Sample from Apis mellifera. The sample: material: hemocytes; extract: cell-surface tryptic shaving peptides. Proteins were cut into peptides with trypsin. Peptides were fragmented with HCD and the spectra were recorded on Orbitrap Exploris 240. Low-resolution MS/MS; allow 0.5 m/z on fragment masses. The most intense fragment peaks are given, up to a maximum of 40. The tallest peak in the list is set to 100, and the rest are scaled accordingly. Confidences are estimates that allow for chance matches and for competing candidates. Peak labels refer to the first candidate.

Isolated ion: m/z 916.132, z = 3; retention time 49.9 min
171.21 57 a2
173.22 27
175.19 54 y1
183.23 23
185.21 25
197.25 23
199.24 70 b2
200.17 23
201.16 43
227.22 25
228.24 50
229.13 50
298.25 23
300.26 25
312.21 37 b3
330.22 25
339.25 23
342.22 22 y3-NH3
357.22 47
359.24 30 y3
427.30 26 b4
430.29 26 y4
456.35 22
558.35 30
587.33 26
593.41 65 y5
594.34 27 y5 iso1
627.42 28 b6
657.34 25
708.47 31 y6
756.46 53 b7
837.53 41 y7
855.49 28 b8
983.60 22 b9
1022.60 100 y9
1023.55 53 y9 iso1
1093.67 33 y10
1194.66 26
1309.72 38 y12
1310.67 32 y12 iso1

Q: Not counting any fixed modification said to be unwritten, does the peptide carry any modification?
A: No modifications to list.

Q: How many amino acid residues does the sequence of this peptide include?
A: The peptide is 25 residues long.

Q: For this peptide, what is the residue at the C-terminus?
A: Arginine (R).

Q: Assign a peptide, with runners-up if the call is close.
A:
- VVLDAEEVQIDILDTAGQEDYAAIR, 99%

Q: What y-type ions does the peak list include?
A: y1, y3, y4, y5, y6, y7, y9, y10 and y12.